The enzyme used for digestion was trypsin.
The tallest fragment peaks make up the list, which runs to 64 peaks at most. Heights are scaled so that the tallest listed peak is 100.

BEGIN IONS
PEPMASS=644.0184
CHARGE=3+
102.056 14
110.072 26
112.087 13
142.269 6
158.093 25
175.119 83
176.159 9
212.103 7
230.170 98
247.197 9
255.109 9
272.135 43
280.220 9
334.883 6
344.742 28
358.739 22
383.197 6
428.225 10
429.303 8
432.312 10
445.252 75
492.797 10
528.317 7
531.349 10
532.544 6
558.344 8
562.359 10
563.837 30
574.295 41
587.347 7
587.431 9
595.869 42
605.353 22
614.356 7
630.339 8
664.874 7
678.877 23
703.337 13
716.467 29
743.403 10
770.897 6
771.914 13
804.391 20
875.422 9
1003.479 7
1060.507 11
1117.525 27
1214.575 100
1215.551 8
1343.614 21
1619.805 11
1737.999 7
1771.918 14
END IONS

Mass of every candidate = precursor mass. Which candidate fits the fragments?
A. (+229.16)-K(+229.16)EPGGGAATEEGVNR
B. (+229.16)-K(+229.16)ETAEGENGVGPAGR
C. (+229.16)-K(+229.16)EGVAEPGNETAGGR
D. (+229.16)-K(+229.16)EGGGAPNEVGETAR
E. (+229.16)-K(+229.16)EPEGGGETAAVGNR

(A)

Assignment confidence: 99%
Fragment assignments: 1214.575: y13, 230.170: cleaved tag, 175.119: y1, 445.252: y4, 272.135: y2-NH3, 574.295: y5, 563.837: b8++, 716.467: b2, 1117.525: y12, 158.093: y1-NH3, 678.877: b10++, 605.353: b9-H2O++, 358.739: b2++, 1343.614: y14, 804.391: y7, 102.056: imm. E, 112.087: imm. R-NH3, 771.914: b12++, 703.337: y6, 1060.507: y11, 492.797: b6++, 743.403: b11++, 428.225: y4-NH3, 875.422: y8, 587.431: b1, 614.356: b9++, 528.317: b7++, 212.103: internal PGG, 1003.479: y10